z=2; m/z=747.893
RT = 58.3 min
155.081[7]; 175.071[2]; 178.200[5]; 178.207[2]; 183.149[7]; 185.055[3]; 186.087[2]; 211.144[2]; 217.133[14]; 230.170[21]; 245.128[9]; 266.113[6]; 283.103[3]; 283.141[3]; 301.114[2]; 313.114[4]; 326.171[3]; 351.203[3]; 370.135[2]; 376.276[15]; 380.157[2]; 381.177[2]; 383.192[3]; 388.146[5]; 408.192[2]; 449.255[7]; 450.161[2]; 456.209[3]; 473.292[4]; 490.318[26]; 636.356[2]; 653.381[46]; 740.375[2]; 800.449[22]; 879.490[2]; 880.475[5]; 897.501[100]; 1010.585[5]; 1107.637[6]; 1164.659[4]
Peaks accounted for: 376.276 y1, 490.318 y2, 653.381 y3, 800.449 y4, 897.501 y5, 449.255 y5^2, 1010.585 y6, 1107.637 y7, 1164.659 y8, 388.146 b4, 473.292 y2-NH3, 636.356 y3-NH3, 880.475 y5-NH3, 185.055 b2-H2O, 313.114 b3-H2O, 370.135 b4-H2O, 175.071 a2, 155.081 internal-GP, 183.149 internal-PL-CO, 186.087 internal-QG, 211.144 internal-PL, 217.133 internal-PF-CO, 245.128 internal-PF, 283.141 internal-QGP, 408.192 internal-PFY, 230.170 whole tag
Call: DSQGPLPFYNK[TMT6plex]
Certainty: 99%
PTMs: a TMT 6/10/11-plex tag on K11
Calculated mass: 1493.7717 Da
Explained intensity: 89%
Backbone bonds with an ion: 8 of 10
Protein match: Mitochondrial dicarboxylate carrier (Slc25a10, Q9QZD8)
Location: 91-101
Stretches of unproven order: D1-Q3

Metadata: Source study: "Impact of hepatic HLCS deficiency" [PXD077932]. Taxonomy: Mus musculus. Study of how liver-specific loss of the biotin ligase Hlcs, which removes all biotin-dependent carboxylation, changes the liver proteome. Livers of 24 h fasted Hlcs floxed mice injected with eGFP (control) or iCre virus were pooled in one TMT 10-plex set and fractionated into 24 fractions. Recorded for this sample: run type: fraction series; material: liver; genotype: Hlcs floxed; time: 24 h fasted; tmt mix: eGFP-injected control and iCre-injected Hlcs liver knockout; fraction: 13. The digesting enzyme was trypsin. The instrument was Orbitrap Fusion Lumos, and the fragmentation method was HCD.